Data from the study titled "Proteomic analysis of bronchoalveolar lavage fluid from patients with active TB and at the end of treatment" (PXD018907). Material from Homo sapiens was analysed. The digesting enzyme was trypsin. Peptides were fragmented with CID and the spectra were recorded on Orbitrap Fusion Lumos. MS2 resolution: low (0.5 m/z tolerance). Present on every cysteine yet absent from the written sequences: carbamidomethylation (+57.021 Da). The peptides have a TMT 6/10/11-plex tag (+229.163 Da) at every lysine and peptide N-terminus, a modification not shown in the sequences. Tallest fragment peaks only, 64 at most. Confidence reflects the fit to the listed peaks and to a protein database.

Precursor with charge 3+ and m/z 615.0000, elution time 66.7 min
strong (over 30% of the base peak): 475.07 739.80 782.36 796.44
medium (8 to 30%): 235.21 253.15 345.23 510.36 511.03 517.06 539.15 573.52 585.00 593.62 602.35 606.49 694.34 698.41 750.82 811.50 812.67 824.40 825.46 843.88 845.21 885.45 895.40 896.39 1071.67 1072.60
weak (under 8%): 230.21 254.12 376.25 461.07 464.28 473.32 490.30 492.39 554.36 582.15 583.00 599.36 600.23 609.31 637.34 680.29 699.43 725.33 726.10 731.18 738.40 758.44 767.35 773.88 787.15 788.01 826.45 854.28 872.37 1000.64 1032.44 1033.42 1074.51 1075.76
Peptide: LQQVLHAGSGPCLPH
Confidence in the match: 99%
PTMs: only the fixed ones | Elemental formula: C78[13C]4H132N23[15N]O22S | Monoisotopic mass: 1841.9773 Da | Intensity explained: 40% | Backbone bonds with an ion: 10 of 14 | Source protein: Alpha-2-antiplasmin (SERPINF2, P08697) | Taxon: Homo sapiens | Precursor neutral mass: 1841.978 Da | Cleavage: one end was not made by the enzyme
What each peak is:
739.80 → b12^2
475.07 → b6^2
750.82 → y14^2
811.50 → b5
517.06 → y10^2
510.36 → b7^2
253.15 → y2
824.40 → y8
812.67 → b5 13C
895.40 → y9
698.41 → b4
539.15 → b8^2
573.52 → y11^2 or b9-H2O^2
825.46 → y8 13C
599.36 → b3
699.43 → b4 13C
767.35 → y7
680.29 → y6
1032.44 → y10